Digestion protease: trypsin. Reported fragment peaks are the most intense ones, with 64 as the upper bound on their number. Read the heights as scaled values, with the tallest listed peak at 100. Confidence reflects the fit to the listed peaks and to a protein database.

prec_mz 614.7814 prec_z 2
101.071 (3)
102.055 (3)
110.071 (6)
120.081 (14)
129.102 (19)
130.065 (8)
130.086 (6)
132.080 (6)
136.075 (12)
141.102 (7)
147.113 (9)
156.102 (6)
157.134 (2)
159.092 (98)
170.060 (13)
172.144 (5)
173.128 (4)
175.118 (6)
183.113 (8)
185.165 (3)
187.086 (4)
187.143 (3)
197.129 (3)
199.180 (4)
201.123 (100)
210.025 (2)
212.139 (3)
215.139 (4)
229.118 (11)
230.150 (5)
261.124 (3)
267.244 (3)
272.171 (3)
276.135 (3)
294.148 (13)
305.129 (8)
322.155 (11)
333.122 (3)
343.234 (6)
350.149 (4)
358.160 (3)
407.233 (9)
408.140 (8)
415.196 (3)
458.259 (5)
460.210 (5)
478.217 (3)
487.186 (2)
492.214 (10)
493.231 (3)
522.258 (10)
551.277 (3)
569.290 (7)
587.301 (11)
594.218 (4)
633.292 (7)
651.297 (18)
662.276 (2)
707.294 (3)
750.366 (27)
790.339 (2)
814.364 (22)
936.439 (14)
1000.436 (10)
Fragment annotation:
102.06 immonium E
129.10 y(1)-H2O
130.09 y(1)-NH3
136.08 immonium Y
147.11 y(1)
159.09 immonium W
201.12 a(2)
229.12 b(2)
230.15 y(2)-CH4SO
261.12 int LM[Oxidation]
276.14 y(2)-H2O
294.15 y(2)
322.16 int WY-CO
343.23 y(3)-CH4SO
350.15 int WY
358.16 int EDL
407.23 y(3)
408.14 int YED
415.20 b(3)
458.26 y(4)-CH4SO
492.21 y(7)-NH3 2+
522.26 y(4)
587.30 y(5)-CH4SO
594.22 int WYED
633.29 y(5)-H2O
651.30 y(5)
707.29 b(5)
750.37 y(6)-CH4SO
814.36 y(6)
936.44 y(7)-CH4SO
1000.44 y(7)
Plausible peptides:
#1 DIWYEDLM[Oxidation]K (confidence 99%)
Modified residues: oxidation on M8
Molecular formula: C56H81N11O18S
Calculated monoisotopic mass: 1227.5482 Da
Error: +0.1 ppm